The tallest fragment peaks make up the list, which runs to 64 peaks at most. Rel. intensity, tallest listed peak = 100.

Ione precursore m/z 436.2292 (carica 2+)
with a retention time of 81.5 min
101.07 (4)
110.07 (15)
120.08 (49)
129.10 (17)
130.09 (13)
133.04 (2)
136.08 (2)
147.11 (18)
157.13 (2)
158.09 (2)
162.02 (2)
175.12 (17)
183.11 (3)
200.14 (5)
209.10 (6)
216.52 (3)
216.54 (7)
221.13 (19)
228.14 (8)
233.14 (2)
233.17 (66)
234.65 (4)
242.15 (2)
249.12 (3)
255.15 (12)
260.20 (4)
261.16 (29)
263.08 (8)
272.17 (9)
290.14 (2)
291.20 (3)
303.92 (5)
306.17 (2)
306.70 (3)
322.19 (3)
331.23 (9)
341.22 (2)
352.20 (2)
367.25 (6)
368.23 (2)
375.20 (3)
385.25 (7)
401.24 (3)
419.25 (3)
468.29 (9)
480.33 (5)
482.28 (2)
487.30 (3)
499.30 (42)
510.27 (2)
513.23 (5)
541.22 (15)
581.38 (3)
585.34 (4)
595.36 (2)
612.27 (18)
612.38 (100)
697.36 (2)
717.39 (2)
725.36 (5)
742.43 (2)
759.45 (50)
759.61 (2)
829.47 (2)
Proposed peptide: C(+39.99)FLHALK
Chance of being right: 0.65
Runners-up: none close
Measured neutral mass: 870.444 Da
Fragment ions:
101.07 (4) [?]
110.07 (15) [immonium H]
120.08 (49) [immonium F]
129.10 (17) [y1-18]
130.09 (13) [y1-17]
133.04 (2) [?]
136.08 (2) [?]
147.11 (18) [y1]
157.13 (2) [?]
158.09 (2) [?]
162.02 (2) [?]
175.12 (17) [?]
183.11 (3) [?]
200.14 (5) [?]
209.10 (6) [?]
216.52 (3) [?]
216.54 (7) [?]
221.13 (19) [?]
228.14 (8) [?]
233.14 (2) [?]
233.17 (66) [?]
234.65 (4) [y4^2]
242.15 (2) [?]
249.12 (3) [?]
255.15 (12) [?]
260.20 (4) [y2]
261.16 (29) [?]
263.08 (8) [a2]
272.17 (9) [?]
290.14 (2) [?]
291.20 (3) [y5^2]
303.92 (5) [?]
306.17 (2) [?]
306.70 (3) [?]
322.19 (3) [internal-LHA]
331.23 (9) [y3]
341.22 (2) [?]
352.20 (2) [?]
367.25 (6) [?]
368.23 (2) [?]
375.20 (3) [?]
385.25 (7) [?]
401.24 (3) [?]
419.25 (3) [?]
468.29 (9) [y4]
480.33 (5) [?]
482.28 (2) [?]
487.30 (3) [?]
499.30 (42) [?]
510.27 (2) [?]
513.23 (5) [a4]
541.22 (15) [b4]
581.38 (3) [y5]
585.34 (4) [?]
595.36 (2) [?]
612.27 (18) [b5]
612.38 (100) [?]
697.36 (2) [a6]
717.39 (2) [?]
725.36 (5) [b6]
742.43 (2) [?]
759.45 (50) [?]
759.61 (2) [?]
829.47 (2) [?]

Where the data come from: The biological material was derived from Mus musculus. Protein cleavage by trypsin. Setup: Q Exactive HF-X, HCD.